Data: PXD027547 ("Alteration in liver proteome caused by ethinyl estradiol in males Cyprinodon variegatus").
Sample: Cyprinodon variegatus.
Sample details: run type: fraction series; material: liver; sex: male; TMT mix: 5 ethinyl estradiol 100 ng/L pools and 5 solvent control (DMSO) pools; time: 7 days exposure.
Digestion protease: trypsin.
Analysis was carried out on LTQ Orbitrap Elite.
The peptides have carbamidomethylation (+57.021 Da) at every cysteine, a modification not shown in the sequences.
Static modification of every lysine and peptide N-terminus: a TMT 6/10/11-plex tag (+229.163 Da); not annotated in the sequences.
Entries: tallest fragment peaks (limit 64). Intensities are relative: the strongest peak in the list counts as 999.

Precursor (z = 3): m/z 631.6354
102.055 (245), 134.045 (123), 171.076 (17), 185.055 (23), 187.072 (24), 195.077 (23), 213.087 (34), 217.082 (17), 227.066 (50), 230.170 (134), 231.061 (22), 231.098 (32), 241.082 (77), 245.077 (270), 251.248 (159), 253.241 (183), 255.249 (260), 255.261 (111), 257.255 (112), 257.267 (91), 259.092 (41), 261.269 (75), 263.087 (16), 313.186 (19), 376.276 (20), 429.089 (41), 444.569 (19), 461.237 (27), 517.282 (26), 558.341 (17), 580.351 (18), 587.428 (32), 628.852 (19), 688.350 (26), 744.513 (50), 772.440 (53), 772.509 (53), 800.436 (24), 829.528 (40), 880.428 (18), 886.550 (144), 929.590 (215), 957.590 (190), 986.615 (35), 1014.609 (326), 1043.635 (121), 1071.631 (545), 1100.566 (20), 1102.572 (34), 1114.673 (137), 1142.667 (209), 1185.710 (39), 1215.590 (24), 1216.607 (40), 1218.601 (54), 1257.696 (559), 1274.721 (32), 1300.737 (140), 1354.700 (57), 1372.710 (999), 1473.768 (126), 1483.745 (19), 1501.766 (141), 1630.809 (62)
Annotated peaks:
  1372.710 b11
  1257.696 b10
  1071.631 b8
  1014.609 b7
  245.077 y2-H2O
  102.055 imm E
  929.590 a6
  1142.667 b9
  957.590 b6
  886.550 b5
  1501.766 b12
  1114.673 a9
  230.170 intact tag
  1473.768 a12
  134.045 y1
  1043.635 a8
  241.082 int(EE-H2O)
  1630.809 b13
  1354.700 b11-H2O
  772.509 b3
  744.513 a3
  259.092 int(EE)
  829.528 b4
  986.615 a7
  231.098 int(EE-CO)
  587.428 b1
  187.072 int(AD)
  231.061 int(DD)
  1483.745 b12-H2O
  880.428 b14^2
  263.087 y2
Assignment: KGQGGAGGADDEEED
Conf.: 0.99
Modified residues: only the fixed ones
Error: +2.2 ppm
Bonds covered: 13 of 14
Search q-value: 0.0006
From protein: Small ribosomal subunit protein uS4 (A0A3Q2FMP9)
Position in protein: 180-194
Neutral mass: 1891.884 Da